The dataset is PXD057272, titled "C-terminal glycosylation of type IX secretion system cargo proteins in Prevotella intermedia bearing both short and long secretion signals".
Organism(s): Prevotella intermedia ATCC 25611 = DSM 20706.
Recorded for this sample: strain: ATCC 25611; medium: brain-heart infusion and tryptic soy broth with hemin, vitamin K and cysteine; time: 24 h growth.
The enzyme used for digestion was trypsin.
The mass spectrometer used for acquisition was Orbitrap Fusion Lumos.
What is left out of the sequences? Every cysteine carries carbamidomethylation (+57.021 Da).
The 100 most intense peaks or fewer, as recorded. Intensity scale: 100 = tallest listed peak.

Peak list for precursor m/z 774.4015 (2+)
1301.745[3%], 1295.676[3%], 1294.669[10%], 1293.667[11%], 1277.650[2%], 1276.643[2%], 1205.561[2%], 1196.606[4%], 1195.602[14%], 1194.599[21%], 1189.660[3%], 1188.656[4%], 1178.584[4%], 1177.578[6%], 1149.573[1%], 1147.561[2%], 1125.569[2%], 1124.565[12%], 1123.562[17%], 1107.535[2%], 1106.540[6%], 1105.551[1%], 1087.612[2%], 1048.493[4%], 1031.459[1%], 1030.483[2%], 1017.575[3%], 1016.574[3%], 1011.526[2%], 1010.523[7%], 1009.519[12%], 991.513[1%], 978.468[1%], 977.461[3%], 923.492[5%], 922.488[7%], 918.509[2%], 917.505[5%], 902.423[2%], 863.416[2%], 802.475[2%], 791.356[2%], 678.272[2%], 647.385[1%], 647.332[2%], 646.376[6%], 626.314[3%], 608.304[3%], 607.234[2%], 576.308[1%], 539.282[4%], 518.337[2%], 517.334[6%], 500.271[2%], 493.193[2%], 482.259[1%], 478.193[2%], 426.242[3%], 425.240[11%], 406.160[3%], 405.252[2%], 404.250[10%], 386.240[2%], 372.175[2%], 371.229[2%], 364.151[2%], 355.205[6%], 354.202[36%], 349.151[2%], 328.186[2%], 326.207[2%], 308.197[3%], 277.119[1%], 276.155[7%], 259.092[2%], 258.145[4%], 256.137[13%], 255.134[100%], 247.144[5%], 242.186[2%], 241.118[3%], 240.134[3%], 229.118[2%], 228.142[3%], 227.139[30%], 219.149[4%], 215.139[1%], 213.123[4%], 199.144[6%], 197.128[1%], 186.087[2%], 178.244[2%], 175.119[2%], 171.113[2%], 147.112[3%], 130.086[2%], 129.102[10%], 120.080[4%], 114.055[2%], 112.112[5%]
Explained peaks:
  147.112 y1+
  276.155 y2+
  404.250 y3+
  517.334 y4+
  646.376 y5+
  922.488 y7+
  1009.519 y8+
  1123.562 y9+
  1194.599 y10+
  1293.667 y11+
  647.332 y11++
  255.134 b2+
  354.202 b3+
  425.240 b4+
  539.282 b5+
  626.314 b6+
  902.423 b8+
  1031.459 b9+
  129.102 y1-H2O+
  130.086 y1-NH3+
  258.145 y2-H2O+
  386.240 y3-H2O+
  991.513 y8-H2O+
  1105.551 y9-H2O+
  1106.540 y9-NH3+
  1177.578 y10-NH3+
  1276.643 y11-NH3+
  608.304 b6-H2O+
  112.112 a1+
  227.139 a2+
  326.207 a3+
  171.113 internal VA
  186.087 internal AN
  242.186 internal LK
  259.092 internal EE
  277.119 internal FE
  349.151 internal NSF
  364.151 internal SFE
  371.229 internal ELK
  372.175 internal EEL
  406.160 internal FEE
  478.193 internal NSFE
  493.193 internal SFEE
  500.271 internal EELK
  120.080 imm F
  228.142 a2+ 13C
  256.137 b2+ 13C
  355.205 b3+ 13C
  405.252 y3+ 13C
  426.242 b4+ 13C
  518.337 y4+ 13C
  647.385 y5+ 13C
  923.492 y7+ 13C
  1010.523 y8+ 13C
  1011.526 y8+ 13C2
  1107.535 y9-NH3+ 13C
  1124.565 y9+ 13C
  1125.569 y9+ 13C2
  1178.584 y10-NH3+ 13C
  1195.602 y10+ 13C
  1196.606 y10+ 13C2
  1277.650 y11-NH3+ 13C
  1294.669 y11+ 13C
  1295.676 y11+ 13C2
Best candidate: [Delta:H(2)C(2)]-IDVANSFEELKEK (80%); else other (20%)